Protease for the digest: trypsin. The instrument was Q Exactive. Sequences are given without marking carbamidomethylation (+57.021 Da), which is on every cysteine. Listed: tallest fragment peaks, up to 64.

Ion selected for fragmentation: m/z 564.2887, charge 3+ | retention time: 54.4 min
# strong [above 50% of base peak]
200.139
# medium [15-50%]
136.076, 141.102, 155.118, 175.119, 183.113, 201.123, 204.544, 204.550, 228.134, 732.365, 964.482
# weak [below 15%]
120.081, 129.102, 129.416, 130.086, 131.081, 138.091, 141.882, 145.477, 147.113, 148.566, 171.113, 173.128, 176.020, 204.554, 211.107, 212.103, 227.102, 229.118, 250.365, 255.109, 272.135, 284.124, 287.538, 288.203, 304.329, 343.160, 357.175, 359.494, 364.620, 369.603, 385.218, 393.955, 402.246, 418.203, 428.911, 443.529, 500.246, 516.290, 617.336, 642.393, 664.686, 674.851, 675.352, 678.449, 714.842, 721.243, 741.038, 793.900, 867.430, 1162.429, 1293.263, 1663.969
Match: NLDIDRPSYTNLNR
Probability: 99%
Other candidates: n/a
Modified residues: none
Formula: C71H115N23O25
Calculated mass: 1689.8434 Da
Explained intensity: 53%
Cleavages seen: 8 of 13
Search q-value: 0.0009
Precursor neutral mass: 1689.844 Da
Residues the ladder does not order: N1-L2, I4-R6, S8-Y9, L12-N13
Explained peaks:
- Y immonium, 136.076
- y(1), 175.119
- a(2), 200.139
- int. LD-CO, 201.123
- b(2)-NH3, 211.107
- b(2), 228.134
- int. LD, 229.118
- y(2)-NH3, 272.135
- b(3), 343.160
- y(3)-NH3, 385.218
- y(3), 402.246
- int. DIDR, 500.246
- y(4), 516.290
- y(5), 617.336
- y(11) 2+, 674.851
- y(11) 2+ iso1, 675.352
- y(12) 2+, 732.365
- y(7), 867.430
- y(8), 964.482